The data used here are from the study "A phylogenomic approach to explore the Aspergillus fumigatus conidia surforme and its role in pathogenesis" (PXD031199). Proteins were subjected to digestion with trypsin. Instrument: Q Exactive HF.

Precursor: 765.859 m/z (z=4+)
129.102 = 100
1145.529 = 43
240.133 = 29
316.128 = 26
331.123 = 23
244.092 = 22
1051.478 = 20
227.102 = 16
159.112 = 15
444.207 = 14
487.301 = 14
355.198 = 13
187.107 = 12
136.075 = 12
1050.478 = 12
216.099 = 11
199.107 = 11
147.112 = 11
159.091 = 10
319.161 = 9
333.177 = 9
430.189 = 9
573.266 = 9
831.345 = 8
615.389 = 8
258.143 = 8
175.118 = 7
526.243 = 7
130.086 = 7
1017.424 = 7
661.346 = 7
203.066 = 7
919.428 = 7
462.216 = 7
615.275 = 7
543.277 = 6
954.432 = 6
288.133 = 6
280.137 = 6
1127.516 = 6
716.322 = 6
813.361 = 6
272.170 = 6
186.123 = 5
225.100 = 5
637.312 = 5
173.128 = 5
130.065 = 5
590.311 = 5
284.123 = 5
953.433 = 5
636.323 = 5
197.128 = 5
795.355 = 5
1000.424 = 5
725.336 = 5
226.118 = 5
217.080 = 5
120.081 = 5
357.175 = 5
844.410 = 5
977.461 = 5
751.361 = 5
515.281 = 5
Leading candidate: VSDQLPEKMETDEGVEKPEEEAKEGEK 0.99
Share of listed intensity explained: 52%; Measured neutral mass: 3059.407 Da; Residues whose order the peaks leave open: V1-S2, D3-Q4, P6-D12, E13-G14, V15-E16, P18-E19, G25-E26
Peak annotations:
129.102 = 100 y1-H2O
1145.529 = 43 y10
240.133 = 29 ?
316.128 = 26 ?
331.123 = 23 SDQ internal
244.092 = 22 ?
1051.478 = 20 ?
227.102 = 16 ?
159.112 = 15 a2
444.207 = 14 y4-H2O
487.301 = 14 ?
355.198 = 13 PEK internal
187.107 = 12 b2
136.075 = 12 ?
1050.478 = 12 ?
216.099 = 11 ?
199.107 = 11 ?
147.112 = 11 y1
159.091 = 10 ?
319.161 = 9 ?
333.177 = 9 y3
430.189 = 9 b4
573.266 = 9 y10^2
831.345 = 8 ?
615.389 = 8 ?
258.143 = 8 y2-H2O
175.118 = 7 ?
526.243 = 7 b5-NH3
130.086 = 7 y1-NH3
1017.424 = 7 ?
661.346 = 7 y6
203.066 = 7 ?
919.428 = 7 y8
462.216 = 7 y4
615.275 = 7 PEKME internal
543.277 = 6 b5
954.432 = 6 ?
288.133 = 6 ?
280.137 = 6 ?
1127.516 = 6 y10-H2O
716.322 = 6 PEKMET internal
813.361 = 6 ?
272.170 = 6 ?
186.123 = 5 ?
225.100 = 5 ?
637.312 = 5 y11^2
173.128 = 5 ?
130.065 = 5 ?
590.311 = 5 y5
284.123 = 5 b3-H2O
953.433 = 5 ?
636.323 = 5 ?
197.128 = 5 ?
795.355 = 5 ?
1000.424 = 5 ?
725.336 = 5 ?
226.118 = 5 ?
217.080 = 5 ?
120.081 = 5 ?
357.175 = 5 DQL internal
844.410 = 5 y15^2
977.461 = 5 ?
751.361 = 5 y13^2
515.281 = 5 a5